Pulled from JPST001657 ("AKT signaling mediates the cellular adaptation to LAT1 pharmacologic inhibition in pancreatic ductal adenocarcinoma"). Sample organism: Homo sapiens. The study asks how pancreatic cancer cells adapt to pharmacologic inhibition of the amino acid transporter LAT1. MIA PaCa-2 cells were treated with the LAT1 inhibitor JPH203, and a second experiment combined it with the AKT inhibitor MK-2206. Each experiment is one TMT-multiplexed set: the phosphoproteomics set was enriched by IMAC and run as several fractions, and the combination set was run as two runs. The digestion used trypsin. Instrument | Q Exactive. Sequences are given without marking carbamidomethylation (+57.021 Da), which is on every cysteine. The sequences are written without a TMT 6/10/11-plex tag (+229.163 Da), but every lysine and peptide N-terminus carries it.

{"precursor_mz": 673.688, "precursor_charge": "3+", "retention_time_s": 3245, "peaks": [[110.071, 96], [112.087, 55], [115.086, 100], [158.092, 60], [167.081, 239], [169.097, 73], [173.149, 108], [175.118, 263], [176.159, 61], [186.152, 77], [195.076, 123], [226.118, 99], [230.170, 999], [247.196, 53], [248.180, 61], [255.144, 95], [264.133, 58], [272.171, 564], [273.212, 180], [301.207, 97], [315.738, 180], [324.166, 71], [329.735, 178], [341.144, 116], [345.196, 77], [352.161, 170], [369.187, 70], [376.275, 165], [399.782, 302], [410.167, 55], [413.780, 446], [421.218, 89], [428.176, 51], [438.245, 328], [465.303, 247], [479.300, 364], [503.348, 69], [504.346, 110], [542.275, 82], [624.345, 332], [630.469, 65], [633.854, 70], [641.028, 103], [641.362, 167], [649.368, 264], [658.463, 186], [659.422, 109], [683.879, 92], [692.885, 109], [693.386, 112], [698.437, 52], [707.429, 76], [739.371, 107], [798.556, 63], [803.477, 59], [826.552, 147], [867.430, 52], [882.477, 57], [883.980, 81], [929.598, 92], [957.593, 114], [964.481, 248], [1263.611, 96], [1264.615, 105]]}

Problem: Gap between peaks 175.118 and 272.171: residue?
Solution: The step is 97.053; proline (P) has residue mass 97.053 and matches it.

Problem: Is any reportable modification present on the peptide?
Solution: Yes. To be listed: phosphorylation on S12.

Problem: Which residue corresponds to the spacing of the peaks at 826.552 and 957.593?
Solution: Spacing 131.041 -> methionine (M), residue mass 131.040.

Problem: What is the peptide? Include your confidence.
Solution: AKPAMPQDSVPS(ph)PR
ID confidence: 98%

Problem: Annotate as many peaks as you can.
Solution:
immonium R-NH3: 112.087
y_1-NH3: 158.092
int. PA: 169.097
y_1: 175.118
int. PQ: 226.118
tag ion: 230.170
y_2-NH3: 255.144
y_2: 272.171
a_1: 273.212
b_1: 301.207
b_2^2+: 329.735
int. PQD: 341.144
b_4^2+: 413.780
int. PQDS: 428.176
y_4-H3PO4: 438.245
b_5^2+: 479.300
y_6-H3PO4: 624.345
a_2: 630.469
parent-H3PO4^3+: 641.028
parent-H3PO4^3+ isotope: 641.362
b_8^2+: 649.368
b_2: 658.463
b_9-H2O^2+: 683.879
b_9^2+: 692.885
b_9^2+ isotope: 693.386
y_7-H3PO4: 739.371
a_4: 798.556
b_4: 826.552
y_8-H3PO4: 867.430
a_5: 929.598
b_5: 957.593
y_9-H3PO4: 964.481
y_12-H3PO4: 1263.611
y_12-H3PO4 isotope: 1264.615

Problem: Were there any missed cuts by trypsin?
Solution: There are none.